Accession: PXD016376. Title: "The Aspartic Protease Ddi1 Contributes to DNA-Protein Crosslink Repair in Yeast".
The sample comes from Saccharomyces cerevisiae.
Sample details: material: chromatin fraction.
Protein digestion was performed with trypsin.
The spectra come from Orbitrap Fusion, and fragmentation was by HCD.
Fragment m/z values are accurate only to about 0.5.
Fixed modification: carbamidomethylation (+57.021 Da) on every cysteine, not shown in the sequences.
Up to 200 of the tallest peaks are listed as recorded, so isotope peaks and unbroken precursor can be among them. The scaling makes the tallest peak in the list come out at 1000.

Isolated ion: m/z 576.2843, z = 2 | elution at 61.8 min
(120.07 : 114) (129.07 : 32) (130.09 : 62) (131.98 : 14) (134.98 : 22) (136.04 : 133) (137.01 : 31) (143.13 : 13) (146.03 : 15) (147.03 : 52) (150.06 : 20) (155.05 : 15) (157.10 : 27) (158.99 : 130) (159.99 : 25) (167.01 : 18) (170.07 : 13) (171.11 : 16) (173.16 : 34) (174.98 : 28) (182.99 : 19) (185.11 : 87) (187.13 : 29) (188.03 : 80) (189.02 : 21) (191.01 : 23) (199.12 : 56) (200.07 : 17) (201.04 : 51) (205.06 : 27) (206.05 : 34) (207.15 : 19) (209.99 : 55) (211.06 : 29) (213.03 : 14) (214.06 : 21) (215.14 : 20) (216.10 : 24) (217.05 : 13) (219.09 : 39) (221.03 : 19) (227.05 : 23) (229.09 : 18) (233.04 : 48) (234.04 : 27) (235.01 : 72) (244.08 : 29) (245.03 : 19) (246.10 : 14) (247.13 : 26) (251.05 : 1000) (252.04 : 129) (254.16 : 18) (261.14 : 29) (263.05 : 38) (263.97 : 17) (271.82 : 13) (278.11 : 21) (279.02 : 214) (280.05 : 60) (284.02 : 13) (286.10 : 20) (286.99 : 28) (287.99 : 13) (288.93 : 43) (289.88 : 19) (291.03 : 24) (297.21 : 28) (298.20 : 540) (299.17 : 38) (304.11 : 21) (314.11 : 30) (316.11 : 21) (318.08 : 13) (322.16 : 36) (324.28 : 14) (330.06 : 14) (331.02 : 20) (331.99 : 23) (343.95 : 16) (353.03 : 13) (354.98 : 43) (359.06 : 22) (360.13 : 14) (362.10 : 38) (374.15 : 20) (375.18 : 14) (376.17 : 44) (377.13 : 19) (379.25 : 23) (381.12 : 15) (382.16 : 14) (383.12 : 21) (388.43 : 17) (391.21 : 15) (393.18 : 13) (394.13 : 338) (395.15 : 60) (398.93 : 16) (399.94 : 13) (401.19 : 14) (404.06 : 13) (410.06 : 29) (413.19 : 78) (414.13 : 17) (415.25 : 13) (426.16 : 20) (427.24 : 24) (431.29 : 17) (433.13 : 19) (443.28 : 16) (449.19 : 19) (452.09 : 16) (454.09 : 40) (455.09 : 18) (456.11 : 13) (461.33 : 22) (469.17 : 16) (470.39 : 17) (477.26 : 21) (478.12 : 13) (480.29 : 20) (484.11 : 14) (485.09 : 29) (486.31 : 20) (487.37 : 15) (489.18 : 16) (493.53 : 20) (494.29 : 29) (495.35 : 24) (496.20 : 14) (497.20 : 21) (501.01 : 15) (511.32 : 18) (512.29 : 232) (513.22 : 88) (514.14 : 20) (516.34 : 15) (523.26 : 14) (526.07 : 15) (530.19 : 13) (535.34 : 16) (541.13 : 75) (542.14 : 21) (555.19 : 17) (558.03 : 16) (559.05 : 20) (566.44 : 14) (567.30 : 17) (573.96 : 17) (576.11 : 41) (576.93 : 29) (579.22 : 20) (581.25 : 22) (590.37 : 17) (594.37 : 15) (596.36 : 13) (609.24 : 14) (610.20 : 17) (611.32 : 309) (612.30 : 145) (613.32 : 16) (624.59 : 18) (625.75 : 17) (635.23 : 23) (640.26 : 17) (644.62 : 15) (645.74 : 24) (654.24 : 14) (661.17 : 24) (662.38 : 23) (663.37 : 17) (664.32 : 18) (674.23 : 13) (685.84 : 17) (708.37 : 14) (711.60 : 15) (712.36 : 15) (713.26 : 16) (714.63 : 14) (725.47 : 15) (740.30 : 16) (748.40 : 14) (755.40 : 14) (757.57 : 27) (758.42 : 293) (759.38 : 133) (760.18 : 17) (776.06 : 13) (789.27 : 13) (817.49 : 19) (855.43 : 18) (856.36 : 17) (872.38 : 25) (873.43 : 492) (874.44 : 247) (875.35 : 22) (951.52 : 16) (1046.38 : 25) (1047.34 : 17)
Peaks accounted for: 120.07 is imm. F; 136.04 is imm. Y; 185.11 is y1+; 251.05 is a2+; 261.14 is b2-H2O+; 279.02 is b2+; 298.20 is y2+; 376.17 is b3-H2O+; 394.13 is b3+; 413.19 is y3+; 414.13 is y3+ M+1; 494.29 is y4-H2O+; 512.29 is y4+; 513.22 is y4+ M+1; 541.13 is b4+; 542.14 is b4+ M+1; 611.32 is y5+; 612.30 is y5+ M+1; 758.42 is y6+; 759.38 is y6+ M+1; 873.43 is y7+; 874.44 is y7+ M+1
Candidate sequences:
- DYDFVVDLR[Label:13C(6)15N(4)] (prob. 0.99)
Modified residues: a heavy SILAC label on R9
Formula: C46[13C]6H76N8[15N]4O17
Theoretical neutral mass: 1150.5534 Da
Intensity explained: 53%
Cleavages seen: 7 of 8
Protein: U3 small nucleolar RNA-associated protein 22 (UTP22, P53254)
Protein positions: 1095-1103